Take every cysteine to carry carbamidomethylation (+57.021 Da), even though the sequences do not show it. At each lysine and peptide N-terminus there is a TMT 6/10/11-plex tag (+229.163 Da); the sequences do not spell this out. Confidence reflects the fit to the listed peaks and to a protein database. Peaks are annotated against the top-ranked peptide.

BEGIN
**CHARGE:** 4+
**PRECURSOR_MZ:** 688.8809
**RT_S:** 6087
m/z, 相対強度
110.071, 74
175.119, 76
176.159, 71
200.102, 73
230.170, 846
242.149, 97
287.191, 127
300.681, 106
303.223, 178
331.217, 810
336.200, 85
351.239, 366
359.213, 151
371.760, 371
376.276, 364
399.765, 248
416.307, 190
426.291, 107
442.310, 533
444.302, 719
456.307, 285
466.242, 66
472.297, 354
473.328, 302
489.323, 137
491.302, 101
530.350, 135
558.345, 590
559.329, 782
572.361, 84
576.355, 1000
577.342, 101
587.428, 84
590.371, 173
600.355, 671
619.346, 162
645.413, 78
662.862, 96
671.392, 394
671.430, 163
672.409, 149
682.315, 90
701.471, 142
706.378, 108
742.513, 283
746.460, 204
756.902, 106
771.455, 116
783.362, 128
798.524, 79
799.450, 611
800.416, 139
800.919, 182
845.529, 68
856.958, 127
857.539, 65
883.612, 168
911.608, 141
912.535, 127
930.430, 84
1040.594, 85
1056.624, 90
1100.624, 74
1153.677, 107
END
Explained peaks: 110.071 imm(H), 200.102 internal-QA, 230.170 cleaved tag, 242.149 internal-LQ, 331.217 a1, 359.213 b1, 371.760 y4^2+, 376.276 y1, 444.302 a2, 472.297 b2, 473.328 y2, 572.361 a3, 600.355 b3, 619.346 y8^2+, 662.862 y9^2+, 671.392 b4, 706.378 y10^2+, 742.513 y4, 756.902 y11^2+, 771.455 a5, 799.450 b5, 800.416 y12^2+, 800.919 y12^2+ M+1, 856.958 y13^2+, 857.539 y5, 912.535 b6, 1040.594 b7, 1100.624 y7, 1153.677 b8
What it could be:
#1 ELQAQLQLSTSSHQDDLRPK, confident
Modifications: only the fixed ones
Error: +0.9 ppm
Share of listed intensity explained: 52%
Bond coverage: 17 of 19
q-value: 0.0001
Another precursor seems to contribute: KNPLPPNVGVVDK (3+, m/z 688.76): 491.302 y2, 590.371 y3, 701.471 b2, 746.460 y5, 798.524 b3, 845.529 y6, 911.608 b4, 1056.624 y8

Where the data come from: Sample from Sus scrofa domesticus. Sample conditions: material: lung tissue; tmt mix: control and hydrogen sulfide inhalation lung samples; fraction: fraction 4. The proteins were cleaved with trypsin. Instrument: Orbitrap Fusion Lumos (fragmentation by HCD).